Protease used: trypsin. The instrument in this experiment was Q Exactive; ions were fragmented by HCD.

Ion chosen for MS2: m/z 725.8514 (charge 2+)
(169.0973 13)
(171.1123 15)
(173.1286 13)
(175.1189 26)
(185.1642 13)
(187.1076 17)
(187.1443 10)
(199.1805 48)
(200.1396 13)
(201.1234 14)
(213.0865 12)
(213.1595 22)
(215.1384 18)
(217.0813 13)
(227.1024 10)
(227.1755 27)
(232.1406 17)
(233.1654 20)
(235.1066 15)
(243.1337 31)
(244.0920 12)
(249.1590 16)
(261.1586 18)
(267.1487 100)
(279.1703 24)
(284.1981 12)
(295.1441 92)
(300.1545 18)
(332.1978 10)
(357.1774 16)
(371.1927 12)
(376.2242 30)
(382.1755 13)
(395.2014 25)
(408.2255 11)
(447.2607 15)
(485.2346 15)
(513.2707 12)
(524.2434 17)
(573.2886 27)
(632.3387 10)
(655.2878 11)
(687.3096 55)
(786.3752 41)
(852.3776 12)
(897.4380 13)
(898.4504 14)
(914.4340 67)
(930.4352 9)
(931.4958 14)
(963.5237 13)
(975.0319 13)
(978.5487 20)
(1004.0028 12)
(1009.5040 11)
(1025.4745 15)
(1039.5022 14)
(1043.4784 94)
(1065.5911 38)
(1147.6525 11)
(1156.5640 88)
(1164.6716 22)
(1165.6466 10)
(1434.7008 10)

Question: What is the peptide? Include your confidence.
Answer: {"FFLEQVYEYGR": "99%"}

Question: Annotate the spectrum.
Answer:
267.1487 → a2
1043.4784 → y8
295.1441 → b2
1156.5640 → y9
914.4340 → y7
687.3096 → y5
786.3752 → y6
243.1337 → internal-LE
175.1189 → y1
395.2014 → y3
233.1654 → internal-FL-CO
215.1384 → internal-LE-CO
261.1586 → internal-FL
524.2434 → y4
232.1406 → y2
357.1774 → internal-EQV
1025.4745 → y8-H2O
371.1927 → internal-LEQ
408.2255 → b3

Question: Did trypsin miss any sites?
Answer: No.

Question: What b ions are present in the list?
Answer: b2 and b3.